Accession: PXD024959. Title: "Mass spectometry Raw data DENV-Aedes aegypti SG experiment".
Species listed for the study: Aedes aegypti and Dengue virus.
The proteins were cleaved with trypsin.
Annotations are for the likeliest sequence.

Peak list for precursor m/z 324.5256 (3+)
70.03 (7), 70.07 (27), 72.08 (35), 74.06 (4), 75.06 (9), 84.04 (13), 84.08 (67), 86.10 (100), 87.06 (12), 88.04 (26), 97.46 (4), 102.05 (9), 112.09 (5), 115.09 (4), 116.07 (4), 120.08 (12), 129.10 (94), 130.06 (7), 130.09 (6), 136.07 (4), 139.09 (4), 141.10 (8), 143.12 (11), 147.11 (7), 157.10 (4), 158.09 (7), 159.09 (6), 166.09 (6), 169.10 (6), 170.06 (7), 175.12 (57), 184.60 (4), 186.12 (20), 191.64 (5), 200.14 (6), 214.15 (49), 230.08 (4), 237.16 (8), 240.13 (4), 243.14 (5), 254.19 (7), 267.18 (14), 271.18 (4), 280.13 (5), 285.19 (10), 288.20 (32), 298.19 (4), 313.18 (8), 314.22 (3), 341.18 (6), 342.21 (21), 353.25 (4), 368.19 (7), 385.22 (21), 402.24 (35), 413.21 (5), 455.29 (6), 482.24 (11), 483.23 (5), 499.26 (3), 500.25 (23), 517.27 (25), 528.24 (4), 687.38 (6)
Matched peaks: imm(L/I) = 86.10, internal-VG-CO = 129.10, imm(K-NH3) = 84.08, y1 = 175.12, imm(V) = 72.08, y3 = 402.24, y2 = 288.20, imm(D) = 88.04, y4 = 517.27, y4-NH3 = 500.25, b4 = 342.21, y3-NH3 = 385.22, b2 = 186.12, b3-H2O = 267.18, imm(N) = 87.06, b3 = 285.19, y1-NH3 = 158.09, y6 = 687.38, b2-NH3 = 169.10, b5 = 455.29, imm(R-NH3) = 112.09, internal-VG = 157.10, y2-NH3 = 271.18, internal-DN = 230.08, a4 = 314.22, y4-H2O = 499.26
Assignment: GKVGLDNIR
Estimated confidence: 0.99
Mods: none | Chemical formula: C41H74N14O13 | Calculated mass: 970.5560 Da | Error: -1.0 ppm | Bonds covered: 7 of 8 | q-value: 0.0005 | Order taken from the database: G1-K2